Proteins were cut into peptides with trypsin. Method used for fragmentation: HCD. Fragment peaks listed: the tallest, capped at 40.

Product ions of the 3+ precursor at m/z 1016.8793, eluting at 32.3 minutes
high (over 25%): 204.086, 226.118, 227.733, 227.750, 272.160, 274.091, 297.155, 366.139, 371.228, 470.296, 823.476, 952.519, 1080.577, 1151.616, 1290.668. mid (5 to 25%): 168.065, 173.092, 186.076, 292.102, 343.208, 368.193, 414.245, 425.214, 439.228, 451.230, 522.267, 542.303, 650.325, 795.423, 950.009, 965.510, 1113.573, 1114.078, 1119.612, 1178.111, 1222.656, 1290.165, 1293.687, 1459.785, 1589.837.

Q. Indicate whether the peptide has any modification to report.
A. Negative.

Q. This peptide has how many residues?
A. 31 residues.

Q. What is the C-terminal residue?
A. Arginine, symbol R.

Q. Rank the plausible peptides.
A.
1. TAVVVPQPQAQPATAPQAAAAQEPAIQAPAR | 99%

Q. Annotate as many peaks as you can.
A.
* 343.208 = y3
* 414.245 = y4
* 542.303 = y5
* 823.476 = y8
* 952.519 = y9
* 1080.577 = y10
* 1151.616 = y11
* 1222.656 = y12
* 1293.687 = y13
* 1589.837 = y16
* 795.423 = y16^2+
* 965.510 = y20^2+
* 1290.165 = y26^2+
* 173.092 = b2
* 272.160 = b3
* 371.228 = b4
* 470.296 = b5
* 1119.612 = b11
* 1459.785 = b15
* 226.118 = internal PQ
* 297.155 = internal PQA
* 368.193 = internal AQPA
* 425.214 = internal QPQA
* 439.228 = internal PQAAA
* 451.230 = internal PQPQ
* 522.267 = internal PQPQA
* 650.325 = internal PQPQAQ
* 1290.668 = y26^2+ isotope

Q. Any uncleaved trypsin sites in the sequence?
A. The peptide contains none.

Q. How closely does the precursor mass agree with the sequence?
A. Error +0.3 ppm vs. calculated m/z 1016.8790.

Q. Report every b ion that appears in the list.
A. b2, b3, b4, b5, b11 and b15.

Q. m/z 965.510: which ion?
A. The peak at m/z 965.510 is y20^2+: the last 20 residues (PATAPQAAAAQEPAIQAPAR), charge 2+.